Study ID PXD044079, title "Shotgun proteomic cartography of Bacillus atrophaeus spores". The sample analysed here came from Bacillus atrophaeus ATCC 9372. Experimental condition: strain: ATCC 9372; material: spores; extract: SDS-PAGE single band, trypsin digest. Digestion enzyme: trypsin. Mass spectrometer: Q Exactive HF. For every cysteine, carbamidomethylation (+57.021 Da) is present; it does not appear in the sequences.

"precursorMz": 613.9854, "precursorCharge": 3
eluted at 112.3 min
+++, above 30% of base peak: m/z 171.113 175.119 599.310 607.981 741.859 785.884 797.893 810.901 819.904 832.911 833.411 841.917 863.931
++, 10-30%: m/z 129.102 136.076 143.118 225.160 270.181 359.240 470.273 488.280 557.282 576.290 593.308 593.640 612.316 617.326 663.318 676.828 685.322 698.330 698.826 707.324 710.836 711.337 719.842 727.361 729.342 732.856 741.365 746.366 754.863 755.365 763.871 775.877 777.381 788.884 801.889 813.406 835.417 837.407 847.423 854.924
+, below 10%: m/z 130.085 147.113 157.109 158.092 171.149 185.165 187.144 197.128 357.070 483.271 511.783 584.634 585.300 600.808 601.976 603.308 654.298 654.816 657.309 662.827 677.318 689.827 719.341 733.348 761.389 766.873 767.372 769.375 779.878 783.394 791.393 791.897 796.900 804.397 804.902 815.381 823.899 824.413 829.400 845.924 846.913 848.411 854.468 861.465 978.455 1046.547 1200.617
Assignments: no assignments
Top candidate: no confident match
Precursor neutral mass: 1838.934 Da